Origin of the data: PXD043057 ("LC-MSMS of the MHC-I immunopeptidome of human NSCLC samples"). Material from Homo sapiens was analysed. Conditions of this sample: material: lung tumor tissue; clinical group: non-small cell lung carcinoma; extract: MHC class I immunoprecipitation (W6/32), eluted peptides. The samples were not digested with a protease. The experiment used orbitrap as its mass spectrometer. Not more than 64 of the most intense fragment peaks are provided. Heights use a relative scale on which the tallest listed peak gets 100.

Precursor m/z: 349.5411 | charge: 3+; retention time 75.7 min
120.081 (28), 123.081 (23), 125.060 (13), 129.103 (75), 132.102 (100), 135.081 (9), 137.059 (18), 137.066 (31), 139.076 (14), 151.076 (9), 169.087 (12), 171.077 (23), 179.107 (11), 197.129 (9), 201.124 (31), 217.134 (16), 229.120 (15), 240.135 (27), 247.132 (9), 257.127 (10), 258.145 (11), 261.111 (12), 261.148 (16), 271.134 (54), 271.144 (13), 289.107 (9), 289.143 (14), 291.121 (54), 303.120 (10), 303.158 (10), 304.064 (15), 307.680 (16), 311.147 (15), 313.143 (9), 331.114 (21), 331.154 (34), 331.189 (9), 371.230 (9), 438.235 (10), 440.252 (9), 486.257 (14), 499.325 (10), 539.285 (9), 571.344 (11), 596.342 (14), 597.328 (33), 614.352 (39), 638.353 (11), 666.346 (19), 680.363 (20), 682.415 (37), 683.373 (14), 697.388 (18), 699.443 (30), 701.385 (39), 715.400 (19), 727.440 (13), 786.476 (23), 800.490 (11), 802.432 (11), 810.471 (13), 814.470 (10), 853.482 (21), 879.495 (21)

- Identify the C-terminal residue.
  Leucine or isoleucine (L/I).

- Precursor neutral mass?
  In daltons, 1045.601, from (m/z − 1.00728) × 3.

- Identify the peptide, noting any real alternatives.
  KEKIDLTSL (0.99)

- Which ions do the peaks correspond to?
  y1 = 132.102; b5 = 614.352; b5-NH3 = 597.328; y2-H2O = 201.124; a6 = 699.443; b2-H2O = 240.135; b5++ = 307.680; b5-H2O = 596.342; internal EKID = 486.257; b6 = 727.440; b7-H2O = 810.471; b2 = 258.145; b4 = 499.325; internal EKI = 371.230

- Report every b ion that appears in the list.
  b2, b4, b5 and b6.